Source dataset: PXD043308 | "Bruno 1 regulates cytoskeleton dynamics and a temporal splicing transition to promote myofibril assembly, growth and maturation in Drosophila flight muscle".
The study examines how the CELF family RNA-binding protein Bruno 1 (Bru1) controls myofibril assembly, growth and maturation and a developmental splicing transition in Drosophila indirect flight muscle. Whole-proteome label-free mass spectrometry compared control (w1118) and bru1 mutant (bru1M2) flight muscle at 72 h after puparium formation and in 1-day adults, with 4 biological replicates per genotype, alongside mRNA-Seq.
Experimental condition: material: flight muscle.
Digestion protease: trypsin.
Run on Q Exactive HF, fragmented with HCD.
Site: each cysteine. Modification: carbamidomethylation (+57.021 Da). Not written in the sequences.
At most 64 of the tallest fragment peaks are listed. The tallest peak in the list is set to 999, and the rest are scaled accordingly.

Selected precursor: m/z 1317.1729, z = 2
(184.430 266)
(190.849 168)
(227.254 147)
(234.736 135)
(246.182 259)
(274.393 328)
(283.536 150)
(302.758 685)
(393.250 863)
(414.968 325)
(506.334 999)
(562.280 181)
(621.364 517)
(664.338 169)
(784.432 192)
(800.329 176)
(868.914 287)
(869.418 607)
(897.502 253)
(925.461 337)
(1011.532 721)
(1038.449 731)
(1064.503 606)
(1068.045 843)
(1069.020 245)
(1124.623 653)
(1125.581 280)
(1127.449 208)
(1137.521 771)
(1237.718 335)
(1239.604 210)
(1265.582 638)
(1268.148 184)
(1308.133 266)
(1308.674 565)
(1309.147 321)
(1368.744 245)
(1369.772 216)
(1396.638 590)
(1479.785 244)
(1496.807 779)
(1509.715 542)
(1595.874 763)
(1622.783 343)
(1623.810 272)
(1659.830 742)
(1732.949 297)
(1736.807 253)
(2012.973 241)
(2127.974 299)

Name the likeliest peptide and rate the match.
VGLGGDGEDTHVQMLLNLYDLFVK (confidence 99%)

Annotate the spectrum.
506.33 y4 | 393.25 y3 | 1068.05 y18++ | 1496.81 y12 | 1137.52 b12 | 1595.87 y13 | 1038.45 b11 | 1011.53 y8 | 1124.62 y9 | 1265.58 b13 | 1064.50 b20++ | 1396.64 b14 | 1308.67 p-NH3++ | 1509.72 b15 | 621.36 y5 | 1622.78 b16 | 925.46 b18++ | 1237.72 y10 | 2127.97 b20 | 1732.95 y14 | 868.91 b17++ | 1125.58 y19++ | 246.18 y2 | 897.50 y7 | 1736.81 b17 | 1368.74 y11 | 1479.79 y12-NH3 | 2012.97 b19 | 784.43 y6 | 800.33 b9

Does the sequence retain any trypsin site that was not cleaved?
Count: 0.

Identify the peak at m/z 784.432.
The ion at m/z 784.432 is y6, corresponding to the last 6 residues (YDLFVK), charge 1+.

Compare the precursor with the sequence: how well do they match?
By calculation the m/z is 1317.1676, which means an error of +4.0 ppm.

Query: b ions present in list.
b9, b11, b12, b13, b14, b15, b16, b17, b18, b19 and b20.